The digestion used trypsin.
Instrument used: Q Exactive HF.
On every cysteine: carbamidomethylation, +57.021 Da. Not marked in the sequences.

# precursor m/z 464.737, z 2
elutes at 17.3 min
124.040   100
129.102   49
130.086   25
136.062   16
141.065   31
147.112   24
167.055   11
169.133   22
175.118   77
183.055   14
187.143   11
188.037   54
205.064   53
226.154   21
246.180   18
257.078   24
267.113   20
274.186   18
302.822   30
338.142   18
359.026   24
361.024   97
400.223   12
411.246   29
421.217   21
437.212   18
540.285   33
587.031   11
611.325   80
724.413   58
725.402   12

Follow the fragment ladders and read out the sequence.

Since the precursor at m/z 464.737 has charge 2+, its neutral mass is 927.459 Da.

Series: y; read from: C-terminus; start: water plus a proton (19.018):
y1 175.118: +156.100 = R
y2 274.186: +99.068 = V
y3 411.246: +137.060 = H
y4 540.285: +129.039 = E
y5 611.325: +71.040 = A
y6 724.413: +113.088 = L/I
From the final y ion to the full peptide (MH+): 204.05 = a gap consistent with G + M(+15.99)

Together the steps give <gap 204.05>LAEHVR, with each open stretch written as its mass. I and L are not distinguished.

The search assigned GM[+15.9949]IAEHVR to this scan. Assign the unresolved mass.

204.05 Da is GM[+15.9949], whose residues add up to 204.057.
Calculated mass 927.460 Da; observed 927.459 Da.

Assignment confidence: secure
Annotation:
- 141.065: b2-CH4SO
- 175.118: y1
- 205.064: b2
- 274.186: y2
- 338.142: AEH internal
- 411.246: y3
- 437.212: AEHV internal
- 540.285: y4
- 611.325: y5
- 724.413: y6